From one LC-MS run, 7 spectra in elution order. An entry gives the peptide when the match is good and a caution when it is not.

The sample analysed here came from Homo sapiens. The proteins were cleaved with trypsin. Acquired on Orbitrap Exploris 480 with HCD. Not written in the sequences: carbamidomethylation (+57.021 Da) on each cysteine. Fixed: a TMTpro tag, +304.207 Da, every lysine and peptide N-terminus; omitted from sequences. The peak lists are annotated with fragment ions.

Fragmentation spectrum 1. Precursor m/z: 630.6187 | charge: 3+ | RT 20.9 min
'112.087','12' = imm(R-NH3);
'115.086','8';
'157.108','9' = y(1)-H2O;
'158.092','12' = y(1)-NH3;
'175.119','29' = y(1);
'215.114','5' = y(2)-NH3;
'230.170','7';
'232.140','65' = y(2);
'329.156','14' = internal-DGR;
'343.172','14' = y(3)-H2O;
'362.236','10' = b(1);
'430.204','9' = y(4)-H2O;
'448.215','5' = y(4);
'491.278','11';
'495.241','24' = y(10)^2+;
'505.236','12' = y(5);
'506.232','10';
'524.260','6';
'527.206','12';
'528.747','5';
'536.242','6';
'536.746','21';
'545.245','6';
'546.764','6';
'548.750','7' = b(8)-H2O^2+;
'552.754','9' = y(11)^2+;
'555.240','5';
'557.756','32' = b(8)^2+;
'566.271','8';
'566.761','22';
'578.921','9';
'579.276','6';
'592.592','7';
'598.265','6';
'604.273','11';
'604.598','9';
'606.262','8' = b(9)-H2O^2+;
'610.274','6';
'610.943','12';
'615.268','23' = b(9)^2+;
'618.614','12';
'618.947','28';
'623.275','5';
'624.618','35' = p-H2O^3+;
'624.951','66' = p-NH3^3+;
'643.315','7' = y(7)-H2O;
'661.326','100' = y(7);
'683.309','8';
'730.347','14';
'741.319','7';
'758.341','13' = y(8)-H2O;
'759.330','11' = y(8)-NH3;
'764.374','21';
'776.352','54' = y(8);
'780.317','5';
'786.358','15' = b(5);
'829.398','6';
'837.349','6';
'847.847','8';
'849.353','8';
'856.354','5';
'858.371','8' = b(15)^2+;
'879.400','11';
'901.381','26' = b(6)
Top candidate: GETGDDGRDGVGSEGR with a sodium ion in place of a proton (+21.982 Da); the site is not settled (0.90)

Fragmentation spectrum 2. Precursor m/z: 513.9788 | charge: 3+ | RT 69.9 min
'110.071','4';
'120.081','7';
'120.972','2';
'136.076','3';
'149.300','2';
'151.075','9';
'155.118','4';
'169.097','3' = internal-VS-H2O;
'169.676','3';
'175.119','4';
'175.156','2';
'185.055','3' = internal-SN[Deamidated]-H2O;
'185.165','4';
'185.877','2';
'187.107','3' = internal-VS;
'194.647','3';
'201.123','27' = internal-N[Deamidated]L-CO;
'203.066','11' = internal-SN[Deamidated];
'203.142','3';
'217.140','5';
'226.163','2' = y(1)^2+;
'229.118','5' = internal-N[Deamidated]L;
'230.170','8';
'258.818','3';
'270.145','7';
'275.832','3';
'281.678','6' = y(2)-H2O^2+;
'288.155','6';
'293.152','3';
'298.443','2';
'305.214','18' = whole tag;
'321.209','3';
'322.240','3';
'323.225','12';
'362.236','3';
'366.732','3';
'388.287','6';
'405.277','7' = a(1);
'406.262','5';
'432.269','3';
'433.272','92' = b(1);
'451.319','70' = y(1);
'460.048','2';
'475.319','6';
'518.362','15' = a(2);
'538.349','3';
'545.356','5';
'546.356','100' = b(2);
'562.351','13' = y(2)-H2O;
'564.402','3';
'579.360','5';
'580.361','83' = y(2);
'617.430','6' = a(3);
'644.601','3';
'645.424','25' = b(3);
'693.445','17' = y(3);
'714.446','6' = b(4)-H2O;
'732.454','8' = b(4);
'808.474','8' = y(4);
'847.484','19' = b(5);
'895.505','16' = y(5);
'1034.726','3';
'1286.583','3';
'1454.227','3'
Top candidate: QLVSN[Deamidated]LEK (0.99)
Monoisotopic mass: 1538.9165 Da
Precursor mass error: -1.3 ppm
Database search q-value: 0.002

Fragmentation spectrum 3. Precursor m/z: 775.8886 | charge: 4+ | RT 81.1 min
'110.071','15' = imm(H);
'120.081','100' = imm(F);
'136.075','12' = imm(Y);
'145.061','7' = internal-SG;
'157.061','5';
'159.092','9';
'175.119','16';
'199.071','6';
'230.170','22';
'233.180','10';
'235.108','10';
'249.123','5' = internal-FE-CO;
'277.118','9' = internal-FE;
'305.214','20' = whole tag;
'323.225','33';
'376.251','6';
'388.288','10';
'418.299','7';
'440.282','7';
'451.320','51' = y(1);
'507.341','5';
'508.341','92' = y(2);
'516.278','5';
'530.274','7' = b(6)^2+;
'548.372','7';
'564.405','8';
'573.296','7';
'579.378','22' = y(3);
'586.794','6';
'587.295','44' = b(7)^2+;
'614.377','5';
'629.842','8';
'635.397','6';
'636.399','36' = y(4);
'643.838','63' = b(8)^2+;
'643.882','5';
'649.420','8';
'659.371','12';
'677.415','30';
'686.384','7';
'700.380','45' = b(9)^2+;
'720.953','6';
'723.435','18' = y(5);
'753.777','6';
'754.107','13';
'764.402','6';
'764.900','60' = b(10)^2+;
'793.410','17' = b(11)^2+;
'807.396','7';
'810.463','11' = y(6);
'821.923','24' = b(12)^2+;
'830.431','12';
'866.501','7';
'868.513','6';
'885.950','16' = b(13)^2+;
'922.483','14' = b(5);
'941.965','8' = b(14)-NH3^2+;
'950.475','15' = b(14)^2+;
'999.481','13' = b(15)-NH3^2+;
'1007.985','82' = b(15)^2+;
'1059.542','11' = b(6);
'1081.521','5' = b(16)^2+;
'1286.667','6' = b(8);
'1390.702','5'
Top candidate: EIET[Dehydrated]YHNLLEGGQEDFESSGAGK (0.55); else E[Dehydrated]IETYHNLLEGGQEDFESSGAGK (0.15); else EIE[Dehydrated]TYHNLLEGGQEDFESSGAGK (0.15)
These differ only in where the modification sits.

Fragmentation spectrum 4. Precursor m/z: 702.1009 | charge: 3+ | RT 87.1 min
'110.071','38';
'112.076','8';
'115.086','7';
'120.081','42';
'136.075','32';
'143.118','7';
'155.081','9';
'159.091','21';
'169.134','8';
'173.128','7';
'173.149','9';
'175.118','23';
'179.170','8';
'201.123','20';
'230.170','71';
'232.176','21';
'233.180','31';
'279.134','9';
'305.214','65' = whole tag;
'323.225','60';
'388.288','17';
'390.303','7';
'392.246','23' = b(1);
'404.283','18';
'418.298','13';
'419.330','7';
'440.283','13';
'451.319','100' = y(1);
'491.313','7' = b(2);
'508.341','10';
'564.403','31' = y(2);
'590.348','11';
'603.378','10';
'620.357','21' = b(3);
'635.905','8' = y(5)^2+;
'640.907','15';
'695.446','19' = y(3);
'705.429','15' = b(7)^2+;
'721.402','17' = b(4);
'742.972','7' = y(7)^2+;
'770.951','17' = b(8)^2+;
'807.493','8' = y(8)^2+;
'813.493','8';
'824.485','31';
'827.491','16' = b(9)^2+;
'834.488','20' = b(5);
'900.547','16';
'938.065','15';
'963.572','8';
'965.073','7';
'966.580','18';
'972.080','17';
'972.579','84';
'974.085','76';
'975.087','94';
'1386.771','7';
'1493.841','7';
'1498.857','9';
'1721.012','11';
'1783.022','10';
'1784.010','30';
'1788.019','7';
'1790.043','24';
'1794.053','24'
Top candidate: SVETLKE[Methyl]MIK (0.85)
Monoisotopic mass: 2103.2795 Da
Precursor mass error: +0.7 ppm
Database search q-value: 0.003

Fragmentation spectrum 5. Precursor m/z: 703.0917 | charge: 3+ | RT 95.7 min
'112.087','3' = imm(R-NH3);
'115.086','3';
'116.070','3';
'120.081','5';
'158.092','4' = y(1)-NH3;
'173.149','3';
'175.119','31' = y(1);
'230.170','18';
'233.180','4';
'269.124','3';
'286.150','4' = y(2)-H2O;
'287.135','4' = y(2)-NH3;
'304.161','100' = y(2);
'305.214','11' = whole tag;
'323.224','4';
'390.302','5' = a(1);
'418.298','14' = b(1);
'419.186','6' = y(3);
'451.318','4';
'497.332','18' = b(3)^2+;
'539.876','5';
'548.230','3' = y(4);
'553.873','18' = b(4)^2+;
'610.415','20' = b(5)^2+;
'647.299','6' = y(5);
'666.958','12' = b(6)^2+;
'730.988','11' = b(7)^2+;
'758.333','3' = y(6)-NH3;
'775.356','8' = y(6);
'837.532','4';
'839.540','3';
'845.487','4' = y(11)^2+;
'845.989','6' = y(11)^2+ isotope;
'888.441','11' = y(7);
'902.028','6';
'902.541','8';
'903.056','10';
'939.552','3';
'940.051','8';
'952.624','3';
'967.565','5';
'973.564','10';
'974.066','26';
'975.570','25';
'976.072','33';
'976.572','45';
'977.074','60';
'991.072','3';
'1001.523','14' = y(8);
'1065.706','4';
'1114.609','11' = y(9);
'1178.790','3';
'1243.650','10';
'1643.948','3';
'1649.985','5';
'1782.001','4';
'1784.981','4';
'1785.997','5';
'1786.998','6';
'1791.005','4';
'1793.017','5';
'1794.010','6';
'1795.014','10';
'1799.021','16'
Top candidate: LKE[Methyl]ILLQVEDER (0.90)
Monoisotopic mass: 2106.2546 Da
Precursor mass error: -0.6 ppm
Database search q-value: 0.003

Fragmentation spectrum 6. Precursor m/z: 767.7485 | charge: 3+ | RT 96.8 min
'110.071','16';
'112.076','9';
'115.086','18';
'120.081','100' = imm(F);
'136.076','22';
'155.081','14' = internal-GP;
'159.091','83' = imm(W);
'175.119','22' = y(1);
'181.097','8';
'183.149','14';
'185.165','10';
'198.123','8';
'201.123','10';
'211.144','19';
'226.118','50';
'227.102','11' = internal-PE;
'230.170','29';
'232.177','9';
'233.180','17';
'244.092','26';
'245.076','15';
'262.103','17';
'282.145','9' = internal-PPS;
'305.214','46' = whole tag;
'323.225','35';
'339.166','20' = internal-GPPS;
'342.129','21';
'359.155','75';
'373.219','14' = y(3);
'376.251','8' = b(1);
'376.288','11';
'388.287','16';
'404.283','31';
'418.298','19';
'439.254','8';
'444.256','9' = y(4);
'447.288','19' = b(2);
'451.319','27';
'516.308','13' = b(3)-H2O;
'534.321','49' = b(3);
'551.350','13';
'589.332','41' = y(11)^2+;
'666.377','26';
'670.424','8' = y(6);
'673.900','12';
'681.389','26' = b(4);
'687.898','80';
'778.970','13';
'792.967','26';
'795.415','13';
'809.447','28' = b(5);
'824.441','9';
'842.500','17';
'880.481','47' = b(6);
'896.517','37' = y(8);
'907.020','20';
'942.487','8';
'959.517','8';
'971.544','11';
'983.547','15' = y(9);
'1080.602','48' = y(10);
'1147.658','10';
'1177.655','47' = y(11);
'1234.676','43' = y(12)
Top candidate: AASFQAWGPPSPELLAPTR at M+1 (0.99)
Monoisotopic mass: 2299.2286 Da
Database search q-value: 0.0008

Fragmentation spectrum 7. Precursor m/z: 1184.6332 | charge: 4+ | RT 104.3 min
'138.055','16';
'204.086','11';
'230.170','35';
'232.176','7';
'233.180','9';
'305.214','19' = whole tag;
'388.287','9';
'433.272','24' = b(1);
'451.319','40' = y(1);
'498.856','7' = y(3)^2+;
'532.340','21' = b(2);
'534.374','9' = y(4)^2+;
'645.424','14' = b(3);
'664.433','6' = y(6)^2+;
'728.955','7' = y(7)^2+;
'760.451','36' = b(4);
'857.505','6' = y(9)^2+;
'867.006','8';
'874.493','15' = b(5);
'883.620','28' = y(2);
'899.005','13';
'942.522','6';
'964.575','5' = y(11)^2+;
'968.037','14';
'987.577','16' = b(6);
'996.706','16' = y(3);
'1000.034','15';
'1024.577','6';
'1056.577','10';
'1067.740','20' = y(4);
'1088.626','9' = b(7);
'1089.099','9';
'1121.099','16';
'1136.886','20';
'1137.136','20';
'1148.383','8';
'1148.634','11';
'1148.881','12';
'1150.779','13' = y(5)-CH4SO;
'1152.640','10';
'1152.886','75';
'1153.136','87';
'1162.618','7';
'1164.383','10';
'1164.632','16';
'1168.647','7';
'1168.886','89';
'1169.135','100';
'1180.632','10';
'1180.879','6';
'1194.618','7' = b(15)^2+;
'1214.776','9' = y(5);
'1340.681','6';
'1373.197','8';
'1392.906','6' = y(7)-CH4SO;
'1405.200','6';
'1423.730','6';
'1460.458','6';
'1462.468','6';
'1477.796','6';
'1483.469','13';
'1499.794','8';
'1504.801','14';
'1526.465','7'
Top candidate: QVLDNLTM[Dioxidation]EKSDLEMQYETLQEELM[Oxidation]ALKK (0.50); else QVLDNLTMEKSDLEM[Dioxidation]QYETLQEELM[Oxidation]ALKK (0.35)
These differ only in where the modification sits.